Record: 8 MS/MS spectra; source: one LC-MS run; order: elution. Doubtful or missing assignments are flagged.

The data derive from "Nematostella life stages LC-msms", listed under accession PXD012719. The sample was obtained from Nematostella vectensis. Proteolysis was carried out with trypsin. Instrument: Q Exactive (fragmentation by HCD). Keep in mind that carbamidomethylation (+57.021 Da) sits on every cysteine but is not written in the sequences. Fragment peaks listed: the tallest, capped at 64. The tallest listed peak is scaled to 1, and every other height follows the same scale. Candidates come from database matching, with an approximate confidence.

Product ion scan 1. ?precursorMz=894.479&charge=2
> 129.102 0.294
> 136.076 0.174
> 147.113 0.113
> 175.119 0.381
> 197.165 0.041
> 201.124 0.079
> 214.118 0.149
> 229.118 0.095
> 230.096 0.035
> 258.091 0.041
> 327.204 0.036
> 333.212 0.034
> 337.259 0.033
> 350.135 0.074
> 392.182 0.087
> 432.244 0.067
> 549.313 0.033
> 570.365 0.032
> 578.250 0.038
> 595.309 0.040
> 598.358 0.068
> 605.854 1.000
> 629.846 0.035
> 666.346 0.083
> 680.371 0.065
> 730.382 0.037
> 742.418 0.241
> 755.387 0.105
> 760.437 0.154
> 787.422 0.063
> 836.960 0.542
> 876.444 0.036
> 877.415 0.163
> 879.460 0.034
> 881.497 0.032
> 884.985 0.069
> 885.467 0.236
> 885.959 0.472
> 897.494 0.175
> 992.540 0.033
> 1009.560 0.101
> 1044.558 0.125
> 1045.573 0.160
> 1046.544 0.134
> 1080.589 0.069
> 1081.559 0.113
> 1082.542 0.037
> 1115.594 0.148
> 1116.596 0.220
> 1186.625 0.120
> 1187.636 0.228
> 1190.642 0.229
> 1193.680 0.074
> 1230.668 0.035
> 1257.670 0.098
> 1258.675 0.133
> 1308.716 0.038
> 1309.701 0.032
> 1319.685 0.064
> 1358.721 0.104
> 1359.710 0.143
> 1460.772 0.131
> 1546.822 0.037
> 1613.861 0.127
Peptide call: GGVLTTAAAFHGTSLINR as its M+2 isotope (very likely)
PTMs: none; Calculated monoisotopic mass: 1784.9533 Da; Protein match: Saccharopine dehydrogenase NADP binding domain-containing protein (NEMVEDRAFT_v1g179729, A7RMC7); Organism: Nematostella vectensis
Fragment matches: y1 = 175.119, b3 = 214.118, b4 = 327.204, y14++ = 730.382, b9 = 742.418, y7 = 760.437, precursor-NH3++ = 884.985, y8 = 897.494, y9 = 1044.558, y10 = 1115.594, y10 isotope = 1116.596, y11 = 1186.625, y11 isotope = 1187.636, y12 = 1257.670, y12 isotope = 1258.675, y13 = 1358.721

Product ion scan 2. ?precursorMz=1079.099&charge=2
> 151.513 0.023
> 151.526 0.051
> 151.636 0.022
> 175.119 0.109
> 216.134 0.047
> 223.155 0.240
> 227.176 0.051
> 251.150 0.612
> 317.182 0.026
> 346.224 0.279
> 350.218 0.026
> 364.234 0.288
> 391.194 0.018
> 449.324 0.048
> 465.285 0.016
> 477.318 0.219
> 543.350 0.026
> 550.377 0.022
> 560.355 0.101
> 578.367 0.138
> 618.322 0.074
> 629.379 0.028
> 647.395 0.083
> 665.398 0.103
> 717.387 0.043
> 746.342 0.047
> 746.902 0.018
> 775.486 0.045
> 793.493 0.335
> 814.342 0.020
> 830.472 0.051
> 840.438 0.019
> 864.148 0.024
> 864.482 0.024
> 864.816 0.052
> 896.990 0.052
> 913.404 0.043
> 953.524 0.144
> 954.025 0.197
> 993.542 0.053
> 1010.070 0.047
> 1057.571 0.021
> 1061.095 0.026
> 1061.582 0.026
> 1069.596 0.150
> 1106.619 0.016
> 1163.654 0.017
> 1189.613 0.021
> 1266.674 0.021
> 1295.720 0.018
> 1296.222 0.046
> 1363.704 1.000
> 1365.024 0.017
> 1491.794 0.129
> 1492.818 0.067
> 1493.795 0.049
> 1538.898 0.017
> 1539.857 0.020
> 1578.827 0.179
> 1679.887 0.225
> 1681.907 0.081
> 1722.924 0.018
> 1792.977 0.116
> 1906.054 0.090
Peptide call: HLLLTSKPCIYLVNLSER as its M+1 isotope (near certain)
PTMs: only the fixed ones; Calculated monoisotopic mass: 2155.1823 Da; Protein match: Obg-like ATPase 1 (NEMVEDRAFT_v1g164749, A7S018); Organism: Nematostella vectensis
Fragment matches: y1 = 175.119, int. SK = 216.134, a2 = 223.155, int. LL = 227.176, b2 = 251.150, int. TSK = 317.182, b3-H2O = 346.224, b3 = 364.234, y3 = 391.194, a4 = 449.324, b4 = 477.318, b5-H2O = 560.355, b5 = 578.367, y5 = 618.322, b6-H2O = 647.395, b6 = 665.398, y6 = 717.387, b7-H2O = 775.486, b7 = 793.493, y7 = 830.472, y14++ = 840.438, y15++ = 896.990, y16++ = 953.524, y16++ isotope = 954.025, y8 = 993.542, y17++ = 1010.070, precursor-H2O++ = 1069.596, y9 = 1106.619, b10 = 1163.654, y11 = 1363.704, y12 = 1491.794, y13 = 1578.827, y14 = 1679.887, y15 = 1792.977, y16 = 1906.054

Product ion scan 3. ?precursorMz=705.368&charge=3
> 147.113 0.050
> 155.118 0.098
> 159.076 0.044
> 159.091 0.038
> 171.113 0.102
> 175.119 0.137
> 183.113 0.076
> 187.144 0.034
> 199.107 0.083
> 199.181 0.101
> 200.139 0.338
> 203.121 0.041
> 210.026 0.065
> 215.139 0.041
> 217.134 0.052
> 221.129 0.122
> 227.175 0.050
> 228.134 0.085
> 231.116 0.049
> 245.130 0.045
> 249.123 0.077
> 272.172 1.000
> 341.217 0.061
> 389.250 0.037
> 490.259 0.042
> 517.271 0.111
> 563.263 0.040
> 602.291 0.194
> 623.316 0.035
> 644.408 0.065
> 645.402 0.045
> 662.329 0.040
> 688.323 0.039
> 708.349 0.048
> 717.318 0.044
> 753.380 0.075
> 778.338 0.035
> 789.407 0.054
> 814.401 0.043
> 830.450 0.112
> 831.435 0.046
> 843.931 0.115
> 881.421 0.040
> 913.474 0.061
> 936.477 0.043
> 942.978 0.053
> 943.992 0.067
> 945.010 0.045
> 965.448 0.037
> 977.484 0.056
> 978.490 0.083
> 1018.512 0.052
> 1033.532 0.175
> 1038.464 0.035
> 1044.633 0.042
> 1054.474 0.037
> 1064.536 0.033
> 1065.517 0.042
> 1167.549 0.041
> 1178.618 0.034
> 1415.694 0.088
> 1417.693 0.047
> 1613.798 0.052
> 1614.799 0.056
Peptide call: NIPTPSENKLGFQIWDPR as its M+2 isotope (likely)
Fragment matches: imm. W = 159.091, y1 = 175.119, a2 = 200.139, b2 = 228.134, y2 = 272.172, y14++ = 843.931, y16++ = 942.978, y8 = 1018.512

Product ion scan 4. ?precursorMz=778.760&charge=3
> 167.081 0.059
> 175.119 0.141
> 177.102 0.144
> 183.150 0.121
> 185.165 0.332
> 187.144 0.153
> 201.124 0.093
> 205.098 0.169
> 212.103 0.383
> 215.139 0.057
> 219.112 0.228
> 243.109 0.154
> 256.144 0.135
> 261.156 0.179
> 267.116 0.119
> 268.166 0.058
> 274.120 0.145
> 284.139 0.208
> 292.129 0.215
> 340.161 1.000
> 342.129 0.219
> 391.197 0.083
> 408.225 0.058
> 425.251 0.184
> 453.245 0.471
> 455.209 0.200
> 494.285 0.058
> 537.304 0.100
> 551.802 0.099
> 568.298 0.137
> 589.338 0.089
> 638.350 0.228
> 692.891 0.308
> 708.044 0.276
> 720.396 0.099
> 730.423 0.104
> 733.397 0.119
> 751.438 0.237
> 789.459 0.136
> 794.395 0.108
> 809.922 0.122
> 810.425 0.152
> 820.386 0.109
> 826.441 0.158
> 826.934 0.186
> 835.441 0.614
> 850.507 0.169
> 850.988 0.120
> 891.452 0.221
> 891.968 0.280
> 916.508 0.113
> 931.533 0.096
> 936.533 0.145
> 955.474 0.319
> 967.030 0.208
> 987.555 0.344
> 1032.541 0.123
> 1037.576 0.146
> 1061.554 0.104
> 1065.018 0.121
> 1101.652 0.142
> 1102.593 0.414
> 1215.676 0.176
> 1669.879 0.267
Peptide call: LVPNQIPDEIIN(deam)HVITYLNK (near certain)
PTMs: deamidation on N12; Calculated monoisotopic mass: 2333.2631 Da
Fragment matches: a2 = 185.165, y2 = 261.156, int. PNQ = 340.161, int. PDE = 342.129, int. YLN = 391.197, int. PNQI = 453.245, y8++ = 494.285, y4 = 537.304, y9++ = 551.802, int. PDEII = 568.298, y5 = 638.350, y18+++ = 708.044, y12-H2O++ = 720.396, y6 = 751.438, y14-H2O++ = 826.441, y14-NH3++ = 826.934, y14++ = 835.441, y7 = 850.507, y8 = 987.555, b18++ = 1037.576, y18++ = 1061.554, y9 = 1102.593, y10 = 1215.676, y14 = 1669.879

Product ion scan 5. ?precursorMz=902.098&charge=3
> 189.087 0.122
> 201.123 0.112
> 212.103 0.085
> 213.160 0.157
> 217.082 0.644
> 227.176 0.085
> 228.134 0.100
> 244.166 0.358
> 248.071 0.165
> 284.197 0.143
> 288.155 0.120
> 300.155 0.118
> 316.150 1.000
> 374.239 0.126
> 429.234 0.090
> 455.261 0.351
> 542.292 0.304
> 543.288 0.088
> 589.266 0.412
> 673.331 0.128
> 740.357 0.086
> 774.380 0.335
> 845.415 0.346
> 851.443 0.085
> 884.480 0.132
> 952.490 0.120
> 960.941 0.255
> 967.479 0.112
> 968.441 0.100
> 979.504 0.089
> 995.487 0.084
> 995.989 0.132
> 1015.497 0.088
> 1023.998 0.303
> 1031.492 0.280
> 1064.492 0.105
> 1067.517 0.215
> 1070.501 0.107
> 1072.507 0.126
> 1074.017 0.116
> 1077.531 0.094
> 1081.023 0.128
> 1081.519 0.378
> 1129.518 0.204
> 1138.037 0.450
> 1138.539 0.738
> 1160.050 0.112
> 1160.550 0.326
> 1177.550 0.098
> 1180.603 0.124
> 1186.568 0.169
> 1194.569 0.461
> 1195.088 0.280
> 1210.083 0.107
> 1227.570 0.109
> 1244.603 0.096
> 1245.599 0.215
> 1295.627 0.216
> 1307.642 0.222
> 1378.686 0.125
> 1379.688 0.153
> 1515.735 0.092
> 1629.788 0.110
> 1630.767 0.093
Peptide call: TDVINN(deam)GGGFVNHALYWATMSPNPK (very likely); TDVIN(deam)NGGGFVNHALYWATMSPNPK (long shot)
Positional isomers that this scan does not fully resolve.
PTMs: deamidation on N6; Calculated monoisotopic mass: 2703.2751 Da; Protein match: Superoxide dismutase (NEMVEDRAFT_v1g94316, A7RUV6); Organism: Nematostella vectensis
Fragment matches (top candidate): a2 = 189.087, int. PN = 212.103, int. VI = 213.160, b2 = 217.082, y4++ = 228.134, y2 = 244.166, a3 = 288.155, b3 = 316.150, b4 = 429.234, y4 = 455.261, y5 = 542.292, y10-NH3++ = 589.266, y6 = 673.331, y7 = 774.380, y8 = 845.415, y18++ = 995.487, y18++ isotope = 995.989, y19-NH3++ = 1015.497, y19++ = 1023.998, y9 = 1031.492, y20-H2O++ = 1072.507, y20++ = 1081.519, y21-H2O++ = 1129.518, y21++ = 1138.539, y10-NH3 = 1177.550, y22-NH3++ = 1186.568, y10 = 1194.569, y22++ = 1195.088, y23++ = 1244.603, y11 = 1307.642, y12 = 1378.686, y12 isotope = 1379.688, y13 = 1515.735, y14 = 1629.788

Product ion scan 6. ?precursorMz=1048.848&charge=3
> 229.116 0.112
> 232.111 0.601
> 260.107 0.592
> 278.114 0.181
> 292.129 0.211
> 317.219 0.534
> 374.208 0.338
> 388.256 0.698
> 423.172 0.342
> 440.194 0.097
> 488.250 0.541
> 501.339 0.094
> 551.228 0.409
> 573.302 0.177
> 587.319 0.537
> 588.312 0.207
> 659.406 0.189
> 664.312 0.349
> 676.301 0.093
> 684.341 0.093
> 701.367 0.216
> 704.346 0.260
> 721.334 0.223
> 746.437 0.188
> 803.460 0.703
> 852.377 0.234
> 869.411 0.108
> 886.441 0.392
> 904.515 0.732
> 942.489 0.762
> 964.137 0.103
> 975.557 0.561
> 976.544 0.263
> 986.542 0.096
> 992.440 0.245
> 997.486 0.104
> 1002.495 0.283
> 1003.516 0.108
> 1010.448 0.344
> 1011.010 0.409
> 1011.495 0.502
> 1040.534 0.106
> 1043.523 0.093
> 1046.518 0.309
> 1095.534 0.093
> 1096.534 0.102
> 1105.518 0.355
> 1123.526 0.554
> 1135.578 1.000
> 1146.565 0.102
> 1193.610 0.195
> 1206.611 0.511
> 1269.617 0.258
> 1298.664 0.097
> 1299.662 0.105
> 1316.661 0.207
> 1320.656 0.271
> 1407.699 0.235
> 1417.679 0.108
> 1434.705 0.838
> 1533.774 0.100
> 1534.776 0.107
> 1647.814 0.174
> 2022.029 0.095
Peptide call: CVYQLGMTGIPIYNVNNACATGSSALALGK as its M+1 isotope (near certain)
PTMs: only the fixed ones; Calculated monoisotopic mass: 3142.5250 Da; Protein match: Sterol carrier protein 2 (NEMVEDRAFT_v1g207642, A7S6P2); Organism: Nematostella vectensis
Fragment matches: a2 = 232.111, b2 = 260.107, int. YN = 278.114, int. YQ = 292.129, y3 = 317.219, int. PIY = 374.208, y4 = 388.256, b3 = 423.172, int. PIYN = 488.250, y5 = 501.339, b4 = 551.228, int. PIYNV = 587.319, y7 = 659.406, b5 = 664.312, int. PIYNVN = 701.367, b6 = 721.334, y8 = 746.437, y9 = 803.460, b7 = 852.377, y10 = 904.515, y11 = 975.557, b9-H2O = 992.440, y20-NH3++ = 1002.495, b9 = 1010.448, y20++ = 1011.010, a10 = 1095.534, a10 isotope = 1096.534, b10-H2O = 1105.518, b10 = 1123.526, y12 = 1135.578, y13 = 1206.611, y14 = 1320.656, y15-NH3 = 1417.679, y15 = 1434.705, y16 = 1533.774, y16 isotope = 1534.776, y17 = 1647.814

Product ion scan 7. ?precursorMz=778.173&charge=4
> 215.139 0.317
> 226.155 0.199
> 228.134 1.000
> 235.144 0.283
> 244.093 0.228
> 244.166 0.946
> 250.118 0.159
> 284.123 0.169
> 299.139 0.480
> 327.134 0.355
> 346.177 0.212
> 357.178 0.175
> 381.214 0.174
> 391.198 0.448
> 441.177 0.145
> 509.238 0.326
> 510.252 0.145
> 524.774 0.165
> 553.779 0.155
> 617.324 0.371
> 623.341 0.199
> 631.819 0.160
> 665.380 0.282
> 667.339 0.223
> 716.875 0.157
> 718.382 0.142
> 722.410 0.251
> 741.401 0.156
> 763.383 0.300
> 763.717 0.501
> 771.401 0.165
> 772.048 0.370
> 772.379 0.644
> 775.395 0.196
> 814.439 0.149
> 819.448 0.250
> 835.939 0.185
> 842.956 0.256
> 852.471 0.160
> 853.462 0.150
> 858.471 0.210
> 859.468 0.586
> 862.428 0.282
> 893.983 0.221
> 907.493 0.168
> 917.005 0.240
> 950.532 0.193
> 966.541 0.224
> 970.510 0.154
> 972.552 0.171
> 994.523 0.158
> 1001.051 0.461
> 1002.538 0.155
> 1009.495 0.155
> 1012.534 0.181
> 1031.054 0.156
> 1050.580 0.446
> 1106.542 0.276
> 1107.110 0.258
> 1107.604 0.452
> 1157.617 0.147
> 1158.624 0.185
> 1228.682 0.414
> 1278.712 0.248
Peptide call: LNYYVGGEIVTIAHLDRPMYLLGYIPK as its M+1 isotope (very likely)
PTMs: none; Calculated monoisotopic mass: 3107.6518 Da; Protein match: Coatomer subunit beta' (NEMVEDRAFT_v1g239070, A7RL77); Organism: Nematostella vectensis
Fragment matches: y2-H2O = 226.155, b2 = 228.134, int. GGE = 244.093, y2 = 244.166, int. GGEI = 357.178, b3 = 391.198, int. NYY = 441.177, y22+++ = 819.448, y23+++ = 852.471, y14++ = 858.471, y15++ = 893.983, y16++ = 950.532, y17++ = 1001.051, b9 = 1009.495, y18++ = 1050.580, y19++ = 1107.110, y19++ isotope = 1107.604, y22++ = 1228.682

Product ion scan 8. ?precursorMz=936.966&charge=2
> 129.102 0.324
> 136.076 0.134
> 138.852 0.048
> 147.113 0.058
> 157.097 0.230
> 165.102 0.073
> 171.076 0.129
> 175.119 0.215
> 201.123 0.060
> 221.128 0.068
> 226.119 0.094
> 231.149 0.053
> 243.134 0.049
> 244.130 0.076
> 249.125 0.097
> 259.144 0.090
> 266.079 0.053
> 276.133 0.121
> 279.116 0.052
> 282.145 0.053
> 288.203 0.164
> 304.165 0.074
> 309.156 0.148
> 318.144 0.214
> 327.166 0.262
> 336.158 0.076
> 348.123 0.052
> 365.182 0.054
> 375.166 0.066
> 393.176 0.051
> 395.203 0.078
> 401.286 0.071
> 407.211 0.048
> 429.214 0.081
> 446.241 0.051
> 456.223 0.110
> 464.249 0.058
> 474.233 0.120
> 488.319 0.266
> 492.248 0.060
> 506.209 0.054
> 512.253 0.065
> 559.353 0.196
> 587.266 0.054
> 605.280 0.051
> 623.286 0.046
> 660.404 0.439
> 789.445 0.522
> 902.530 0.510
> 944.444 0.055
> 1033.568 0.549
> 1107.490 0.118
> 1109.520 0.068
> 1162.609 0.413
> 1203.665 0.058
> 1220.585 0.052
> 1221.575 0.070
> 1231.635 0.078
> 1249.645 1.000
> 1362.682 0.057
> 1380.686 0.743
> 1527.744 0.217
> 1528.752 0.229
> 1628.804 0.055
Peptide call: GVSTFMSEMLETASILR as its M+1 isotope (near certain)
PTMs: none; Calculated monoisotopic mass: 1870.9169 Da; Protein match: DNA mismatch repair protein MSH2 (NEMVEDRAFT_v1g188431, A7SD83); Organism: Nematostella vectensis
Fragment matches: a2 = 129.102, b2 = 157.097, y1 = 175.119, int. SI = 201.123, int. TF-CO = 221.128, b3-H2O = 226.119, int. LE = 243.134, b3 = 244.130, int. TF = 249.125, int. FM = 279.116, y2 = 288.203, int. STF-H2O = 318.144, b4-H2O = 327.166, int. STF = 336.158, int. MSE = 348.123, y3 = 401.286, a5 = 464.249, b5-H2O = 474.233, y4 = 488.319, b5 = 492.248, y5 = 559.353, b6-H2O = 605.280, b6 = 623.286, y6 = 660.404, y7 = 789.445, y8 = 902.530, y9 = 1033.568, y10 = 1162.609, y11-H2O = 1231.635, y11 = 1249.645, y12-H2O = 1362.682, y12 = 1380.686, y13 = 1527.744, y13 isotope = 1528.752, y14 = 1628.804